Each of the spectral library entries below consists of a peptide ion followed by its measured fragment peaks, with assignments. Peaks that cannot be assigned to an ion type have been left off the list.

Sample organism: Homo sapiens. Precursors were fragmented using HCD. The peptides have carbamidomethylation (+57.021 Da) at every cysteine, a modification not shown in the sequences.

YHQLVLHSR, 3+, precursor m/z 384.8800
110.072  76 (Imm-H)
136.076  59 (Imm-Y)
175.119  44 (y1)
200.108  40 (y3²⁺)
214.154  11 (int. QL-CO)
242.151  8 (int. QL)
251.150  9 (int. LH)
256.651  17 (y4²⁺)
262.151  49 (y2)
266.125  18 (int. HQ)
273.134  17 (a2)
301.129  67 (b2)
306.186  6 (y5²⁺)
330.526  81 (y8³⁺)
379.206  23 (prec-NH3³⁺)
381.202  8 (y3-H2O)
399.209  100 (y3)
417.751  28 (y7-H2O²⁺)
418.246  34 (y7-NH3²⁺)
429.187  36 (b3)
478.278  20 (int. HQLV)
495.284  19 (y8²⁺)
512.294  76 (y4)
542.273  36 (b4)
611.362  39 (y5)
624.313  6 (b5-NH3)
641.338  22 (b5)
724.443  20 (y6)
Reliability: firm, 99%

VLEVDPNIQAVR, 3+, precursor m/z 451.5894
101.071  12 (Imm-Q)
102.055  11 (Imm-E)
143.118  10 (int. AV-CO)
158.092  12 (y1-NH3)
171.112  9 (int. AV)
175.119  65 (y1)
185.164  98 (a2)
200.139  26 (int. NI-CO)
212.102  40 (int. PN)
213.159  62 (b2)
215.139  16 (int. LE-CO)
228.135  22 (int. NI)
243.133  24 (int. LE)
257.160  10 (y2-NH3)
274.187  19 (y2)
325.187  12 (int. PNI)
326.134  18 (int. EVD-H2O)
327.131  10 (int. DPN)
342.202  32 (b3)
344.143  10 (int. EVD)
345.224  82 (y3)
399.235  10 (y7²⁺)
440.214  7 (int. DPNI)
441.269  6 (b4)
455.273  12 (y4-H2O)
456.256  28 (y4-NH3)
473.282  100 (y4)
556.297  14 (b5)
586.366  37 (y5)
767.388  7 (b7)
780.435  17 (y7-NH3)
797.462  28 (y7)
912.492  9 (y8)
Reliability: firm, 99%